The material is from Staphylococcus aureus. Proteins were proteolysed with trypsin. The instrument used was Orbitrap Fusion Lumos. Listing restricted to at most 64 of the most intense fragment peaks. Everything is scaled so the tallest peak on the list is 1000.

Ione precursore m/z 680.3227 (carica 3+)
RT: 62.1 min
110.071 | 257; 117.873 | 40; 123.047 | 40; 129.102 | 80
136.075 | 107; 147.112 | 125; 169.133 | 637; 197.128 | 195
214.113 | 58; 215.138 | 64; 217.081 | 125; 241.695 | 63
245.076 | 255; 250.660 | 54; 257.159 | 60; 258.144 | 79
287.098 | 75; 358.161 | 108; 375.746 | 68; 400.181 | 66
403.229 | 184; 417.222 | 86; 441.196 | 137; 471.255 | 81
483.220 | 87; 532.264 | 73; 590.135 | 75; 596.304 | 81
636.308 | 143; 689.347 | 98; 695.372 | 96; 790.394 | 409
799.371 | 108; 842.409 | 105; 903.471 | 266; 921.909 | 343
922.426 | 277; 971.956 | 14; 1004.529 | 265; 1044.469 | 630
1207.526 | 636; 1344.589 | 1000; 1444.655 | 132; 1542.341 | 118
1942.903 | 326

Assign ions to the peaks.
147.11: y1 | 403.23: y4 | 842.41: y7 | 1044.47: y9 | 1207.53: y10 | 1344.59: y11 | 921.91: y16²⁺ | 197.13: b2 | 483.22: b5 | 596.30: b6 | 695.37: b7 | 129.10: y1-H2O | 257.16: y2-H2O | 258.14: y2-NH3 | 169.13: a2 | 287.10: int GND | 400.18: int GNDI | 110.07: imm. H | 136.08: imm. Y

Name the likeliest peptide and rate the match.
PVGNDIVHYSDYFEGAQK, probability 99%

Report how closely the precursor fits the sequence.
Since the calculated m/z is 680.3217, the error works out to +1.5 ppm.

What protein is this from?
Phosphoglucosamine mutase (glmM, P65704), residues 143 to 160.

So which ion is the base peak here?
Assignment for m/z 1344.589: y11, i.e. the last 11 residues (HYSDYFEGAQK), charge 1+.